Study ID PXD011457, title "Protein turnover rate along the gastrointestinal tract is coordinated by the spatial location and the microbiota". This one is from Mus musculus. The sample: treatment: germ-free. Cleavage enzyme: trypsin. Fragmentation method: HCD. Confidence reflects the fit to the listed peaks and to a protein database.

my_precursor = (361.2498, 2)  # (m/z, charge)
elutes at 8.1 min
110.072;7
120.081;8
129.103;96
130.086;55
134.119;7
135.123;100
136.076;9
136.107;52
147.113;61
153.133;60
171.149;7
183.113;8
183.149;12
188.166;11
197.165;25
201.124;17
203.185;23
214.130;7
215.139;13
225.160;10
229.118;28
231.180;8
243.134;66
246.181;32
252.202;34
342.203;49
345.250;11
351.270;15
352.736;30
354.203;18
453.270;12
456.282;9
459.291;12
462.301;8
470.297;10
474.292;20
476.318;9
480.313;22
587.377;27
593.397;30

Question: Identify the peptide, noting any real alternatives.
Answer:
  TGLVVVK[Label:13C(6)] [good, 95%]

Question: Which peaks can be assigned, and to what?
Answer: 135.123 = y1-H2O, 153.133 = y1, 136.107 = y1-NH3, 252.202 = y2, 352.736 = p-NH3^2+, 351.270 = y3, 470.297 = b5

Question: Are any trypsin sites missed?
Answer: No missed cleavages.

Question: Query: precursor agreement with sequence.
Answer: Calculated m/z 361.2493 implies an error of +1.3 ppm.